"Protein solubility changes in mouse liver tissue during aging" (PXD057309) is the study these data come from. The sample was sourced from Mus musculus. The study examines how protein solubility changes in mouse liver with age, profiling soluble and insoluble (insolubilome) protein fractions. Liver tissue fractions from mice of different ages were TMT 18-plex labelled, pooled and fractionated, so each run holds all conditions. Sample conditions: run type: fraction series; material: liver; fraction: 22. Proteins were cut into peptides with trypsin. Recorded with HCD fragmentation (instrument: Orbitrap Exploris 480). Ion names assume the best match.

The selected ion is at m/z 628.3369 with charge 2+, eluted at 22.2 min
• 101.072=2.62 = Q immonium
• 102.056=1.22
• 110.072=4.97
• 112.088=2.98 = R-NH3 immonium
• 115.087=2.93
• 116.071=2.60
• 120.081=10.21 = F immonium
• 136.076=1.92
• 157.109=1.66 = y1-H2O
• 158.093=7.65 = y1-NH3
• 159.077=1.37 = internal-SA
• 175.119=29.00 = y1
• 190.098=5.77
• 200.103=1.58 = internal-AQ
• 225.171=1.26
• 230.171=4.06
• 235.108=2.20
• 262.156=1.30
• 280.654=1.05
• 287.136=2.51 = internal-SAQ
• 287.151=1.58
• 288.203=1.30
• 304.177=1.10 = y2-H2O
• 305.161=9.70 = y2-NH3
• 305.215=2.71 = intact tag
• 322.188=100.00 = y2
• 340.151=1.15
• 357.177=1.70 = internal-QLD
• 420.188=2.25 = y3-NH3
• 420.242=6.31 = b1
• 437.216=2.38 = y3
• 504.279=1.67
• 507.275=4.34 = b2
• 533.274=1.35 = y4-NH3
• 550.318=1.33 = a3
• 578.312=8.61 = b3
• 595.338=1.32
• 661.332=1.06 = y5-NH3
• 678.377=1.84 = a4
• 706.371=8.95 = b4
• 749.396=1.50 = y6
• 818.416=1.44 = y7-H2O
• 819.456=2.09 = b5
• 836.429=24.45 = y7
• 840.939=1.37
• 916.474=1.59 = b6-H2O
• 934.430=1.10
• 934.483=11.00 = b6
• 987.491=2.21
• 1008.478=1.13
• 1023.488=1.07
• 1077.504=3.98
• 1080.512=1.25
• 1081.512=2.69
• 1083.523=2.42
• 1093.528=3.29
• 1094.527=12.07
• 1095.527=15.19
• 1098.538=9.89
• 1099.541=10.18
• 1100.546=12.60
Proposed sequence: [TMTpro]-DSAQLDFR (secure, 99%)
Modifications: a TMTpro tag on the N-terminus; Molecular formula: C48[13C]7H87N13[15N]2O18; Theoretical neutral mass: 1254.6529 Da; Precursor error: +5.0 ppm; Explained intensity: 69%; Bonds covered: 7 of 7; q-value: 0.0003; Species: Mus musculus; Measured neutral mass: 1254.659 Da; Order taken from the database: none